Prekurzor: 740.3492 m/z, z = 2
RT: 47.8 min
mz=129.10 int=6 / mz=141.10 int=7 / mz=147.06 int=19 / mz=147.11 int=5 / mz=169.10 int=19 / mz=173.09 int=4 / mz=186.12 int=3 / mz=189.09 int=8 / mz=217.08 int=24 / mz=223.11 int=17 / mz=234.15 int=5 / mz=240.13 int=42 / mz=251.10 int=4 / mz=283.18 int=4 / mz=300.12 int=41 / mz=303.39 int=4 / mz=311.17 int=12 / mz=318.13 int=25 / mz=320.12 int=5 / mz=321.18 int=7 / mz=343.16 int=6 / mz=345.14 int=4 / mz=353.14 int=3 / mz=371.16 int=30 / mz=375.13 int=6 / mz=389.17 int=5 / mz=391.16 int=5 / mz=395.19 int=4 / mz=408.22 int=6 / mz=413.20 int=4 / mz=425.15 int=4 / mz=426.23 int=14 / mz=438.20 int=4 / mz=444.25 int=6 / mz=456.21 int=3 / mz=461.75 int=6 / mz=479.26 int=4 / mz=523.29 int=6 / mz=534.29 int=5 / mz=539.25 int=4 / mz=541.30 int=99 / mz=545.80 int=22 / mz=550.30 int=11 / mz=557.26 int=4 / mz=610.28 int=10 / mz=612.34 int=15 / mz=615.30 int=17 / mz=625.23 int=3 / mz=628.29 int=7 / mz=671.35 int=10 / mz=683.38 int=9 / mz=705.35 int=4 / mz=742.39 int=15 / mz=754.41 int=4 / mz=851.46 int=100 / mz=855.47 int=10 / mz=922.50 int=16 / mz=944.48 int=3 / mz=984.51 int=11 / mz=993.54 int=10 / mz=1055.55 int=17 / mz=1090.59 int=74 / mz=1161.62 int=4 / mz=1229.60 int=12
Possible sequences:
1. SYC[Propionamide]AEIAHNVSSK, probability 0.90
Modified residues: propionamide on C3 | Molecular formula: C62H98N18O22S | Calculated monoisotopic mass: 1478.6824 Da | Precursor mass error: +1.0 ppm | Explained intensity: 17% | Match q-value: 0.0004 | Protein match: Large ribosomal subunit protein eL32 (RPL32, P62910) | Neutral mass: 1478.684 Da
Fragment annotation:
ion	m/z
y1-H2O	129.10
y1	147.11
a2	223.11
y2	234.15
b2	251.10
y3	321.18
b3	425.15
y5	534.29
y11^2+	615.30
b5	625.23
y6	671.35
y7	742.39
y8	855.47
y9	984.51
y10	1055.55
y11	1229.60

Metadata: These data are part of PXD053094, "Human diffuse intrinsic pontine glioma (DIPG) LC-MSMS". The sample was sourced from Homo sapiens. Experimental condition: material: anti-Flag immunoprecipitate from whole-cell lysate; extract: Flag affinity pull-down, SDS-PAGE gel bands. The enzyme used for digestion was trypsin. Instrument used: Q Exactive HF. Fragmentation used: HCD.